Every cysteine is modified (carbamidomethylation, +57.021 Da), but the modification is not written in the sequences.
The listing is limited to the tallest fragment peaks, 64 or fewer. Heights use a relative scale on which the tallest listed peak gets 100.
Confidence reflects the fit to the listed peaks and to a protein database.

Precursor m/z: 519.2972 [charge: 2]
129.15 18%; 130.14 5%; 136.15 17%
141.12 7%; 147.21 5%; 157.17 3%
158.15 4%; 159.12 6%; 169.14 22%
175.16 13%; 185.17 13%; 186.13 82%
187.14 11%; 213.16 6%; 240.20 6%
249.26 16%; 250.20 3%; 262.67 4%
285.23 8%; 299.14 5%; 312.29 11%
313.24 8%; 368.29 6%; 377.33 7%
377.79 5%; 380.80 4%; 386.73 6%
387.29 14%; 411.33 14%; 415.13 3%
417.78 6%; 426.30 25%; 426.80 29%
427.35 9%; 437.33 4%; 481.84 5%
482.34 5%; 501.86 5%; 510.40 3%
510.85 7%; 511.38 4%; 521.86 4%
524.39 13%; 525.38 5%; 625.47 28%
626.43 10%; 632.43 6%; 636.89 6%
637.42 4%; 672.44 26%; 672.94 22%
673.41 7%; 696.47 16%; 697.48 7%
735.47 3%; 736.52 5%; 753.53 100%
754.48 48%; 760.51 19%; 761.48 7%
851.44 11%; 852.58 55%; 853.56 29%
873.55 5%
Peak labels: y1 +R = 175.16, y2 +H = 312.29, y3 +V = 411.33, y4 +I = 524.39, y5 +T = 625.47, y6 +A = 696.47, y7 +G = 753.53, y7²⁺ = 377.33, y8 +V = 852.58, y8²⁺ = 426.80, b2 +GQ = 186.13, b3 +V = 285.23, y1-H2O = 157.17, y7-H2O = 735.47, y7-NH3 = 736.52, b2-NH3 = 169.14, prec-H2O²⁺ = 510.40, y4+i = 525.38, y5+i = 626.43, y6+i = 697.48, y7+i = 754.48, y8+i = 853.56
What it could be:
1. GQVGATIVHR - 99%
PTMs: none
Formula: C44H76N16O13
Theoretical neutral mass: 1036.5778 Da
Share of listed intensity explained: 59%
Bonds covered: 8 of 9
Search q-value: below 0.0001
Precursor neutral mass: 1036.580 Da

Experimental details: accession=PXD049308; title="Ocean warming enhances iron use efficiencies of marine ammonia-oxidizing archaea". The sample comes from Nitrosopumilus maritimus SCM1. Recorded for this sample: strain: SCM1; material: whole cells; medium: trace metal clean medium with 1 mM ammonia. Protease for the digest: trypsin. Spectrometer: Orbitrap Fusion. Fragment tolerance: 0.5 m/z.